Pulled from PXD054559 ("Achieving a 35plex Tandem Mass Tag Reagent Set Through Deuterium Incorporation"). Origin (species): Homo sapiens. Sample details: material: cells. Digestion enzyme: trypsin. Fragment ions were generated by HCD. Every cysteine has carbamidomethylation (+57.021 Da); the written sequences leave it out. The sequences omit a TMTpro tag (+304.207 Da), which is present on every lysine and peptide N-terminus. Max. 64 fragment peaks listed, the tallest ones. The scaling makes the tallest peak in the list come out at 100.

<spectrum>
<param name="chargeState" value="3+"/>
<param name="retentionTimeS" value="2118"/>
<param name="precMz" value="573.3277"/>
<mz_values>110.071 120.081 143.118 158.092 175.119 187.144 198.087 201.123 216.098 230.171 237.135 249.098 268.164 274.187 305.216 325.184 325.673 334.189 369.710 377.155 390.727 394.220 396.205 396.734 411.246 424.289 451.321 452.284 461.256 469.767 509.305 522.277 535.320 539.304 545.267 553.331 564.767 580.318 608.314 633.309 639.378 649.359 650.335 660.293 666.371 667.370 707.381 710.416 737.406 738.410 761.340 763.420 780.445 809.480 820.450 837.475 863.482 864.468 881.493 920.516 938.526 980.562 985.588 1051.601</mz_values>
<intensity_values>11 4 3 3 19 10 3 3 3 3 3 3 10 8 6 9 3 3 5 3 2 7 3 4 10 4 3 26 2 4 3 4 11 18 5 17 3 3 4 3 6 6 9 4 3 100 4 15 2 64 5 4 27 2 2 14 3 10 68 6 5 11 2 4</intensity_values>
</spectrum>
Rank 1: FTNAVTLQQHVR
Confidence: 0.99
Modified residues: only the fixed ones
Formula: C70[13C]7H125N21[15N]2O21
Monoisotopic mass: 1716.9596 Da
Cleavages seen: 11 of 11
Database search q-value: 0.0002
Protein: Sal-like protein 2 (SALL2, Q9Y467)
Protein's organism: Homo sapiens
Peak annotations: y1 +R at 175.12; y2 +V at 274.19; y3 +H at 411.25; y4 +Q at 539.30; y6 +LQ at 780.45; y6(2+) at 390.73; y7 +T at 881.49; y8 +V at 980.56; b1 +F at 452.28; b2 +T at 553.33; b3 +N at 667.37; b4 +A at 738.41; b5 +V at 837.48; b6 +T at 938.53; b7 +L at 1051.60; y1-NH3 at 158.09; y3-NH3 at 394.22; y4-NH3 at 522.28; y5-NH3(2+) at 325.67; y6-NH3 at 763.42; y7-H2O at 863.48; y7-NH3 at 864.47; b2-H2O at 535.32; b3-H2O at 649.36; b5-NH3 at 820.45; b6-H2O at 920.52; a1 at 424.29; a3 at 639.38; a4 at 710.42; a5 at 809.48; internal-TN-H2O at 198.09; internal-VT at 201.12; internal-TN at 216.10; internal-HV at 237.14; immonium H at 110.07; immonium F at 120.08; intact tag at 305.22